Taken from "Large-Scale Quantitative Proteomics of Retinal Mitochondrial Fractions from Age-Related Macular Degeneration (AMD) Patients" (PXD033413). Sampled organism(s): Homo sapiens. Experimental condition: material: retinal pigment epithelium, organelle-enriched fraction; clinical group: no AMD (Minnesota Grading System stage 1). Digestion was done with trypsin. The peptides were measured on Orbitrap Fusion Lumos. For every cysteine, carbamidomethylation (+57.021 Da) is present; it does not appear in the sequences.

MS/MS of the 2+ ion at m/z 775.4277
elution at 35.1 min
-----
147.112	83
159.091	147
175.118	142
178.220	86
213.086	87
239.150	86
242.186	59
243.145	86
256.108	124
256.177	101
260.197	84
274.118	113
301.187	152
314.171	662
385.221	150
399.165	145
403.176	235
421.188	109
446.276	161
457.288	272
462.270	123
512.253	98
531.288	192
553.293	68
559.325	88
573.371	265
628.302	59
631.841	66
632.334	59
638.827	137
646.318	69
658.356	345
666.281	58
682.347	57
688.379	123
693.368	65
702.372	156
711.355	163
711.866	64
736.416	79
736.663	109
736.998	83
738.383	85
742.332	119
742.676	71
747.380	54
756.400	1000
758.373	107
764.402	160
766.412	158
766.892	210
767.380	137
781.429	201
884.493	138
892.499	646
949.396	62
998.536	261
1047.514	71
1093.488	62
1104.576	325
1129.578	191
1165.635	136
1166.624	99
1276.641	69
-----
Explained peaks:
147.112: y1
260.197: y2
446.276: y3
658.356: y5
1165.635: y10
256.177: b2
385.221: b3
693.368: b6
764.402: b7
892.499: b8
1104.576: b10
702.372: b12++
242.186: y2-H2O
239.150: b2-NH3
747.380: b7-NH3
399.165: int PDW
512.253: int PDWL
159.091: imm(W)
Hits: {"VREPPNAKPDWLK": 0.99}
Modified residues: none; Molecular formula: C71H112N20O19; Calculated monoisotopic mass: 1548.8413 Da; Intensity explained: 30%; Backbone bonds with an ion: 8 of 12; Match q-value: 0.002; Protein match: NADH dehydrogenase [ubiquinone] 1 subunit C1, mitochondrial (NDUFC1, O43677); Position in protein: 31-43; Protein's organism: Homo sapiens; Cleavage: one end was not made by the enzyme; Residues the ladder does not order: V1-R2, P4-N6, P9-D10